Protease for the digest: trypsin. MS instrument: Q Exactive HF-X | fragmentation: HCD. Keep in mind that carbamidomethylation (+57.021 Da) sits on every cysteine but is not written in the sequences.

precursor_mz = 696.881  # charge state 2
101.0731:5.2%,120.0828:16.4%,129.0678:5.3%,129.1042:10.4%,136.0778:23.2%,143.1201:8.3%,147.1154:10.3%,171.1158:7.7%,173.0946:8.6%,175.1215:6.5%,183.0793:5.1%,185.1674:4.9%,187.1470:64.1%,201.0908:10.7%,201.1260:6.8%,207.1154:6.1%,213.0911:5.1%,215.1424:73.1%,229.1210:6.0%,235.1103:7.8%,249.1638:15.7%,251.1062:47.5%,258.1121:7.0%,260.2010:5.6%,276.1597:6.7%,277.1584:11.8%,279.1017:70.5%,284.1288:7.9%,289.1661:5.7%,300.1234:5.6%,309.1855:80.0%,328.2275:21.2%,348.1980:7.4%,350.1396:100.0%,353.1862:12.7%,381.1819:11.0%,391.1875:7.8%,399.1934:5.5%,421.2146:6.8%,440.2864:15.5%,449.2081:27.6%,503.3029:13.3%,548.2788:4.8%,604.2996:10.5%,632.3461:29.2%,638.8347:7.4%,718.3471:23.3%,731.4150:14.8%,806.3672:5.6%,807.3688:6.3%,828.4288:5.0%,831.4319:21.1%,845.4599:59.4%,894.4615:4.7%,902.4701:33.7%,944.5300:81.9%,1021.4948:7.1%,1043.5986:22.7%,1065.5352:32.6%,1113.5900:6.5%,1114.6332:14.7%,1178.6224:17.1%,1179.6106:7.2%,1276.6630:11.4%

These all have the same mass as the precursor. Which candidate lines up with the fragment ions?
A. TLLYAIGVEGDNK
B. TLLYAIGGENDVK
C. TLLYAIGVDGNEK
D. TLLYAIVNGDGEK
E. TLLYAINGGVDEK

TLLYAINGGVDEK (E). The b and y ion matches total 8 for A, 9 for B, 9 for C, 9 for D and 11 for E.

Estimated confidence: confident, 99%
Assigned peaks: [(215.1424, "b2"), (187.1470, "a2"), (902.4701, "y9"), (1065.5352, "y10"), (718.3471, "y7"), (136.0778, "immonium Y"), (328.2275, "b3"), (831.4319, "y8"), (1178.6224, "y11"), (604.2996, "y6"), (129.1042, "y1-18"), (147.1154, "y1"), (391.1875, "y3"), (348.1980, "internal-LYA"), (276.1597, "y2")]
Probable co-eluting peptide: DYAVVNVETLNR, 2+, precursor 696.87. Ions: y1 175.1215, b2 279.1017, y2 289.1661, b3 350.1396, b4 449.2081, y4 503.3029, b5 548.2788, y5 632.3461, y6 731.4150, y7 845.4599, y8 944.5300, y9 1043.5986, y10 1114.6332